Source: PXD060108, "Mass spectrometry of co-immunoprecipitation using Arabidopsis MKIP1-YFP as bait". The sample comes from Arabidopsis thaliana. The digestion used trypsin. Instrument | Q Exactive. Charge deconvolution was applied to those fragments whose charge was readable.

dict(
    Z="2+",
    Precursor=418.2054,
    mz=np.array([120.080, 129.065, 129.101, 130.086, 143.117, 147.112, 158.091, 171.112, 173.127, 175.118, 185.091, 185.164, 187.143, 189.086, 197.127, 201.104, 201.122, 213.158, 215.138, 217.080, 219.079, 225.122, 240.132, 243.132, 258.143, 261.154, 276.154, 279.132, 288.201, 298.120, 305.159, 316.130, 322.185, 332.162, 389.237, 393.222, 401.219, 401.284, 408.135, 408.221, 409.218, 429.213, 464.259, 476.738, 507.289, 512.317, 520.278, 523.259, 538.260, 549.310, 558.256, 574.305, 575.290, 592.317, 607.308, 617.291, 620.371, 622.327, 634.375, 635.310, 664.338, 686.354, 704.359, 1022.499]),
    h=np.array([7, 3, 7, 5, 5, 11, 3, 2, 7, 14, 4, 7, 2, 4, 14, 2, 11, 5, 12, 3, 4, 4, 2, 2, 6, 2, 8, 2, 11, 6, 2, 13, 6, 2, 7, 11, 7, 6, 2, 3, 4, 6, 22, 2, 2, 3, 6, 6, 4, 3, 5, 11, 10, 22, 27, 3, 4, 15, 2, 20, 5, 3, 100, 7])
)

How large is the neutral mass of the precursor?
Applying (m/z − 1.00728) × 2 yields 834.396 Da.

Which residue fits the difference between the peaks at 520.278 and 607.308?
The gap equals 87.030 and corresponds to serine (S), which has a residue mass of 87.032.

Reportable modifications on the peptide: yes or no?
Negative.

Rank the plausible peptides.
MPSMIEK (99%)

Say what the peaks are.
y1 +K at 147.112 | y2 +E at 276.154 | y3 +I at 389.237 | y4 +M at 520.278 | y5 +S at 607.308 | y6 +P at 704.359 | b3 +MPS at 316.130 | y1-18 at 129.101 | y1-17 at 130.086 | y2-18 at 258.143 | y6-18 at 686.354 | b3-18 at 298.120 | a2 at 201.104 | int. SMI at 332.162 | int. PSMI at 429.213 | int. PSMIE at 558.256

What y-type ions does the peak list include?
y1, y2, y3, y4, y5 and y6.

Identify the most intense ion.
Peak at m/z 704.359, assigned y6: the last 6 residues (PSMIEK), charge 1+.

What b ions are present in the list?
b3.

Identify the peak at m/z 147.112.
For m/z 147.112, the assignment is y1: the last residue (K), charge 1+.